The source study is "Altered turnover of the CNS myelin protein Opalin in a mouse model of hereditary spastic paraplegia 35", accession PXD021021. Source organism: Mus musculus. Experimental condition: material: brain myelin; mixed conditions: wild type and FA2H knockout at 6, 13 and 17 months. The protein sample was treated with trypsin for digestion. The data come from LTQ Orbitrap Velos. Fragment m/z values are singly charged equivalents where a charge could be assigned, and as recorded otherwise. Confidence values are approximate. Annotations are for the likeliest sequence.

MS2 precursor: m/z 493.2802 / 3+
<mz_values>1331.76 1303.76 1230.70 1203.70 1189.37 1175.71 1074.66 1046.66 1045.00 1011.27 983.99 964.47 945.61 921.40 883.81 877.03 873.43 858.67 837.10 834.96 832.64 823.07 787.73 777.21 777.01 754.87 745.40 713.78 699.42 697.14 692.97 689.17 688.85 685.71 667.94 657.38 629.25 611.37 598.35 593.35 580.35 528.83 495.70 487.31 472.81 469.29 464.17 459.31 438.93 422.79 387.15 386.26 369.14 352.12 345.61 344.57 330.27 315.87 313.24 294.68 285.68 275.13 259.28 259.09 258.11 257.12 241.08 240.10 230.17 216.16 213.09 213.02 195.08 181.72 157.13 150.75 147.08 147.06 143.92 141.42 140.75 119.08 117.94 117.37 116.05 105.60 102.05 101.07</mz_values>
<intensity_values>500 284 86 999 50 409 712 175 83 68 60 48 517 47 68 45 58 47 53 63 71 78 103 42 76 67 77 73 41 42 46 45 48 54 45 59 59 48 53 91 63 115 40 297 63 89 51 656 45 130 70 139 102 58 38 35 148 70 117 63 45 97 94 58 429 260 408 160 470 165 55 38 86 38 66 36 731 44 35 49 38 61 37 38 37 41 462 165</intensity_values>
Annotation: 147.08: y1 +Q, 275.13: y2 +Q, 459.31: b2 +TK(tmt), 294.68: b3²⁺ +E, 945.61: b4 +K(tmt), 1074.66: b5 +E, 1203.70: b6 +E, 1331.76: b7 +Q, 257.12: y2-H2O, 258.11: y2-NH3, 387.15: y3-NH3, 285.68: b3-H2O²⁺, 528.83: b5-H2O²⁺, 593.35: b6-H2O²⁺, 657.38: b7-H2O²⁺, 1046.66: a5, 1175.71: a6, 1303.76: a7, 241.08: internal EE-H2O, 259.09: internal EE, 469.29: internal K(tmt)E-H2O, 487.31: internal K(tmt)E, 101.07: imm(Q), 102.05: imm(E), 230.17: tag ion
Putative peptide: TK(tmt)EK(tmt)EEQQ
Match confidence: very high
Also possible: none
Modifications: a TMT 6/10/11-plex tag on K2 and a TMT 6/10/11-plex tag on K4; Chemical formula: C57[13C]8H110N14[15N]2O22; Bonds covered: 6 of 7; Protein: NAD-dependent protein deacetylase sirtuin-2 (Sirt2, Q8VDQ8); Residues: 382-389; Taxon: Mus musculus; Precursor neutral mass: 1476.819 Da